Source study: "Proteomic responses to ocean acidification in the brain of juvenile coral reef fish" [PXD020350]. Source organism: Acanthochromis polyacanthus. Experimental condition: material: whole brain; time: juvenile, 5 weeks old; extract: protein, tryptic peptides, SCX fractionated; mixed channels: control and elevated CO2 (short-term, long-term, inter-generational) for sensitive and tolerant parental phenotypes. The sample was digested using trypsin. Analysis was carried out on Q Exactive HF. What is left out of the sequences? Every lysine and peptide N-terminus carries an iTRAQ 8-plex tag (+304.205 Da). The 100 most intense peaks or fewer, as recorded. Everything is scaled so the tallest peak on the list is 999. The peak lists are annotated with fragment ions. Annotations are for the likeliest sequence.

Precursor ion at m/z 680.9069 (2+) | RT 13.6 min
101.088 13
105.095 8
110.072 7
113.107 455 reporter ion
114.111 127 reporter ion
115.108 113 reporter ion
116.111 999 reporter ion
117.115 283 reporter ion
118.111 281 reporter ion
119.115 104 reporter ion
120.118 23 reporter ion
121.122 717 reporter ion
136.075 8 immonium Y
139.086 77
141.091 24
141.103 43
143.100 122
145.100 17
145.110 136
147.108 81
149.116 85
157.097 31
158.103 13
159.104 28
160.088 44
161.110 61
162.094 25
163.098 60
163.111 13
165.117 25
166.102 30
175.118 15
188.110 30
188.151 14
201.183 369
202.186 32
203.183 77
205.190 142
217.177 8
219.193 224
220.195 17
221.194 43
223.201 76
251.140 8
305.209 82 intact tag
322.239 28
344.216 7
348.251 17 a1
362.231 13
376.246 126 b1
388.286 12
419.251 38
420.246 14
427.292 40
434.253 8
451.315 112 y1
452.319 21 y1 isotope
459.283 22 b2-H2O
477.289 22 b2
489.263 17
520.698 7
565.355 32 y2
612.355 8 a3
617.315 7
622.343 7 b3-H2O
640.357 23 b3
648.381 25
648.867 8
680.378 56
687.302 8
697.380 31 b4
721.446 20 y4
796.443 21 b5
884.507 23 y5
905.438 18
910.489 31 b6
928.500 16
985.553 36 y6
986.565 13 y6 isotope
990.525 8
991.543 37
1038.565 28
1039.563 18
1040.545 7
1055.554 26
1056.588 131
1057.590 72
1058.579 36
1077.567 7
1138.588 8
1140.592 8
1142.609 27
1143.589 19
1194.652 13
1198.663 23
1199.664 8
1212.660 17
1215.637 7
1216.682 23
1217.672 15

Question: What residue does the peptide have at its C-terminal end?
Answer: K, that is, lysine.

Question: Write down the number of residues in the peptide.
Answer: Its length is 7 residues.

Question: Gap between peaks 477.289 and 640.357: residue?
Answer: A gap of 163.068 fits tyrosine (Y), residue mass 163.063.

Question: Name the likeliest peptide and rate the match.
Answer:
1. ATYGVNK (almost certain, 99%)